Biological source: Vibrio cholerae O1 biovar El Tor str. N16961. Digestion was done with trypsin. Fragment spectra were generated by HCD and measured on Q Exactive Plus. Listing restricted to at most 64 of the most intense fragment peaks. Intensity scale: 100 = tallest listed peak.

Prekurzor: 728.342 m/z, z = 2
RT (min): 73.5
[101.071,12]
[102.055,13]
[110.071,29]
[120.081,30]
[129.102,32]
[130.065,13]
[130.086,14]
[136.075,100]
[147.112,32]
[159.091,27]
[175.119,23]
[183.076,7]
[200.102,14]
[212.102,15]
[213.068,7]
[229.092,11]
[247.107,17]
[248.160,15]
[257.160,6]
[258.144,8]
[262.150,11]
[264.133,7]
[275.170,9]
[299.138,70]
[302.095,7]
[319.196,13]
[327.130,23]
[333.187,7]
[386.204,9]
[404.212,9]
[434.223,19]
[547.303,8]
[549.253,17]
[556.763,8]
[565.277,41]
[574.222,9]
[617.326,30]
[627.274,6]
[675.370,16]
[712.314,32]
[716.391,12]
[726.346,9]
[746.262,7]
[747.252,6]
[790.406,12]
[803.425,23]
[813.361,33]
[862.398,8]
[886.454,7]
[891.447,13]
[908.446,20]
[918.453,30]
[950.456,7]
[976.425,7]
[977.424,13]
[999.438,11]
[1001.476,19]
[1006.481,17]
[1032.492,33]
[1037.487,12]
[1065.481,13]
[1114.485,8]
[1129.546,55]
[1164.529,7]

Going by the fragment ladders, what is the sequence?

The precursor ion (m/z 728.342, charge 2+) has a neutral mass of 1454.669 Da.

y series, reading in from the C-terminus, initial value water plus a proton (19.018):
y1 147.112: +128.094 = K
y2 275.170: +128.058 = Q
y3 404.212: +129.042 = E
y5 617.326: +213.114 = possibly G + R, or N + V (order not shown)
y6 716.391: +99.065 = V
y7 803.425: +87.034 = S
y8 918.453: +115.028 = D
y9 1032.492: +114.039 = N
y10 1129.546: +97.054 = P
Remainder from the last y ion to MH+: 326.13 = tentatively Y + Y

What the steps support is {326.13}PNDSV{213.114}EQK; they leave the rest open.

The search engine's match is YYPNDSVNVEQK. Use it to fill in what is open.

YY weighs 326.127, for the gap of 326.13.
NV weighs 213.111, for the gap of 213.114.
Its calculated mass is 1454.668 Da, and the precursor gives 1454.669.

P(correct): 0.99
Annotation:
- 147.112: y(1)
- 275.170: y(2)
- 404.212: y(3)
- 617.326: y(5)
- 716.391: y(6)
- 803.425: y(7)
- 918.453: y(8)
- 1032.492: y(9)
- 1129.546: y(10)
- 565.277: y(10)++
- 327.130: b(2)
- 129.102: y(1)-H2O
- 130.086: y(1)-NH3
- 257.160: y(2)-H2O
- 258.144: y(2)-NH3
- 386.204: y(3)-H2O
- 556.763: y(10)-NH3++
- 299.138: a(2)
- 212.102: int(PN)
- 627.274: int(PNDSVN)
- 101.071: Imm-Q
- 102.055: Imm-E
- 136.075: Imm-Y